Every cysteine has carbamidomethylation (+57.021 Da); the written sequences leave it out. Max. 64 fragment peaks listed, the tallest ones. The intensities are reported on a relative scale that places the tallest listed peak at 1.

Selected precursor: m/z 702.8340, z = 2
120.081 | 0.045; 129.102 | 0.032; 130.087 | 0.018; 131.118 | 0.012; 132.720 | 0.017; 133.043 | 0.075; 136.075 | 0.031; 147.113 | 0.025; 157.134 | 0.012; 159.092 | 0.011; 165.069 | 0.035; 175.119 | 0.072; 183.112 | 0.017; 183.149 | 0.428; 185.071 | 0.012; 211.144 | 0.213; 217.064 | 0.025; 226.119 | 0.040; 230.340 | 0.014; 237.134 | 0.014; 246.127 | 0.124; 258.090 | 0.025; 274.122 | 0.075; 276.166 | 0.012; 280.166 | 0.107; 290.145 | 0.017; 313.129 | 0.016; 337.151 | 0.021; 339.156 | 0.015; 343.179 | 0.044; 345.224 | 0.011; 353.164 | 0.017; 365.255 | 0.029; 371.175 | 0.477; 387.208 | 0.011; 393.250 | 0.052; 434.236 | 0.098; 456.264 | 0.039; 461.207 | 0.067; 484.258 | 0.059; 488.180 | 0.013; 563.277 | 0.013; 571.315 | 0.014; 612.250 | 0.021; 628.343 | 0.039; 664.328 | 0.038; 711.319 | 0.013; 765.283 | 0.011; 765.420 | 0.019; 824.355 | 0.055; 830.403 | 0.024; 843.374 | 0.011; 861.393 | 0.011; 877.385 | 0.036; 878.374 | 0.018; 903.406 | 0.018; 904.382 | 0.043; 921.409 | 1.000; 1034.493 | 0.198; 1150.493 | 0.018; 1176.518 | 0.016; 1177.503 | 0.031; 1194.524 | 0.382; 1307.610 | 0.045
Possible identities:
- PICLPCTEGTTR [99%]
PTMs: only the fixed ones; Precursor error: -0.2 ppm; Backbone bonds with an ion: 10 of 11; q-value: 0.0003; Protein: Complement factor B (CFB, P00751); Residues: 594-605; Organism: Homo sapiens; Observed mass: 1403.653 Da; Residues the ladder does not order: G9-T10
Ions assigned: 175.119 y_1 +R; 276.166 y_2 +T; 434.236 y_4 +GT; 563.277 y_5 +E; 664.328 y_6 +T; 824.355 y_7 +C; 921.409 y_8 +P; 461.207 y_8 2+; 1034.493 y_9 +L; 1194.524 y_10 +C; 1307.610 y_11 +I; 211.144 b_2 +PI; 371.175 b_3 +C; 484.258 b_4 +L; 903.406 y_8-H2O; 904.382 y_8-NH3; 1176.518 y_10-H2O; 1177.503 y_10-NH3; 353.164 b_3-H2O; 183.149 a_2; 343.179 a_3; 456.264 a_4; 246.127 int(IC-CO); 258.090 int(PC); 274.122 int(IC); 387.208 int(ICL); 488.180 int(PCTE); 133.043 C(cam) immonium

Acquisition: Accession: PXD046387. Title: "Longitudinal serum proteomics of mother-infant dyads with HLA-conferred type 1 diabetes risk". The sample derives from Homo sapiens. Conditions of this sample: material: cord blood serum; clinical group: HLA-conferred type 1 diabetes risk; time: birth. Digest: trypsin. Instrument: Q Exactive HF; fragmentation: HCD.